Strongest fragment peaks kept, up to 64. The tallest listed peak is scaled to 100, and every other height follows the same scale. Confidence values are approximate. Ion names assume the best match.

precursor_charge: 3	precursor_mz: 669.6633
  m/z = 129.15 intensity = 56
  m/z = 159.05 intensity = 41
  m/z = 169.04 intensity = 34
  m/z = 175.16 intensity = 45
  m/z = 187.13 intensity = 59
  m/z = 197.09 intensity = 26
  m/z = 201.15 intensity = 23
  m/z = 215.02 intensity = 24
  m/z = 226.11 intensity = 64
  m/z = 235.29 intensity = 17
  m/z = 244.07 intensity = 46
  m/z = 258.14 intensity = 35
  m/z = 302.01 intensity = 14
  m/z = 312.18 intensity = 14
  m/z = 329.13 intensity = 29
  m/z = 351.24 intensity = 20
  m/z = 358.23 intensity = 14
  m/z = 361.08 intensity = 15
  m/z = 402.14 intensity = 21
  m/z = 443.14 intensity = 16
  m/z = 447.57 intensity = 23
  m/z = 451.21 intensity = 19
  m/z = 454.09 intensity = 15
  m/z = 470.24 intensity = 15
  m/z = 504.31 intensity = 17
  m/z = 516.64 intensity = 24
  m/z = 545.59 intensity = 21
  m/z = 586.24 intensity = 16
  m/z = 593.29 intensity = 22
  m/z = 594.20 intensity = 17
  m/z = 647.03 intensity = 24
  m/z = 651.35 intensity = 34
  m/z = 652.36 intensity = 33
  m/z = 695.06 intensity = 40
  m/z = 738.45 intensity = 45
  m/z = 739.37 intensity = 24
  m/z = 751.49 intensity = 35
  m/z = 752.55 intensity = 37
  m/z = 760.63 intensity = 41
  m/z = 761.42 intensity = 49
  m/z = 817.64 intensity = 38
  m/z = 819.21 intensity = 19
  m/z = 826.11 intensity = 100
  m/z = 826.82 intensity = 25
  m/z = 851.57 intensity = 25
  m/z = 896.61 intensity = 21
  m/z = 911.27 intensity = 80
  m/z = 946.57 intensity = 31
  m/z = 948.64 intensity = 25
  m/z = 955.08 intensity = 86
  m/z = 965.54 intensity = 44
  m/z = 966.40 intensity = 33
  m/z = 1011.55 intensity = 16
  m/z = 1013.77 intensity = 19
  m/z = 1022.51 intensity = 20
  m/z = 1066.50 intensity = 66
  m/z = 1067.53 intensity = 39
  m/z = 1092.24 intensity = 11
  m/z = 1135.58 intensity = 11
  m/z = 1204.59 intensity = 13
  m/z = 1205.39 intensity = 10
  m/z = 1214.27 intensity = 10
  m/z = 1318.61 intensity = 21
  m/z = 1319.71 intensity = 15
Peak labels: 175.16 y1 +R | 451.21 y3 +FE | 651.35 y5 +SL | 738.45 y6 +S | 851.57 y7 +I | 965.54 y8 +N | 1066.50 y9 +T | 402.14 y10 3+ +H | 695.06 y12 2+ +AN | 760.63 y13 2+ +M | 826.11 y14 2+ +M | 911.27 y16 2+ +GL | 187.13 b2 +VS | 244.07 b3 +G | 593.29 y10-H2O 2+ | 470.24 b5-H2O | 159.05 a2 | 226.11 b3-H2O or y3 2+ | 739.37 y6 M+1 | 966.40 y8 M+1 | 1067.53 y9 M+1
Peptide: VSGLMMANHTNISSLFER (firm, 99%)
Formula: C85H139N25O27S2
Mass error: -1.6 ppm
Share of listed intensity explained: 47%
Backbone bonds with an ion: 13 of 17
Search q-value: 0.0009
Measured neutral mass: 2005.968 Da
Stretches of unproven order: V1-S2, A7-N8, S14-L15, F16-E17

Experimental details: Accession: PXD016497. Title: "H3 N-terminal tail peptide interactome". The sample originates from Xenopus laevis. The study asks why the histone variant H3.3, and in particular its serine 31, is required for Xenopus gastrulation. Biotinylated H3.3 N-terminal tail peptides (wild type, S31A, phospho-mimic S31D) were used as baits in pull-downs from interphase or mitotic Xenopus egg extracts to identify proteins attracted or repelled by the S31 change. Experimental condition: material: egg extract; extract: biotinylated H3.3 N-terminal tail peptide pull-down, streptavidin beads. Digestion of the proteins employed trypsin. For these measurements the instrument was Orbitrap Fusion and fragmentation was done by HCD. Fragment masses are of low resolution, good to about 0.5 m/z.